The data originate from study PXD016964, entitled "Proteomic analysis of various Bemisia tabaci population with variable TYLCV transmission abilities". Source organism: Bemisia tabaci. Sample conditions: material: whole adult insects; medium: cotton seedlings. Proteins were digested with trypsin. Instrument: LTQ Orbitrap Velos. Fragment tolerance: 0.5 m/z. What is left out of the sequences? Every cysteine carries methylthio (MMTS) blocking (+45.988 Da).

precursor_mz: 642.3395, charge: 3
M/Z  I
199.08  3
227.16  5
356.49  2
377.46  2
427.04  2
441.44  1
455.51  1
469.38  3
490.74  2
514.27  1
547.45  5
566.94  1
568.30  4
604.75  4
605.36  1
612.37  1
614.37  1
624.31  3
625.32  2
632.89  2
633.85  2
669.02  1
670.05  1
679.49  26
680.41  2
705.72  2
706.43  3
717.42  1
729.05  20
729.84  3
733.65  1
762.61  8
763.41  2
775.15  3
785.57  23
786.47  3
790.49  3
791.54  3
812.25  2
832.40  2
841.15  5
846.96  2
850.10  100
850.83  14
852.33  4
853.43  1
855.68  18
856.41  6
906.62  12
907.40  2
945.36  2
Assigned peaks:
y7: 852.33
y9^2: 547.45
y11^2: 679.49
y12^2: 729.05
y13^2: 785.57
y14^2: 850.10
y15^2: 906.62
b2: 227.16
b4: 469.38
b5: 568.30
b12^2: 706.43
b13^2: 775.15
a2: 199.08
y7+i: 853.43
Best hit: ILELVCDIKPQLHPNF (0.99)
PTMs: only the fixed ones; Mass error: +0.8 ppm; Share of listed intensity explained: 66%; Bond coverage: 9 of 15; Measured neutral mass: 1923.997 Da; Peptide ends: one end was not made by the enzyme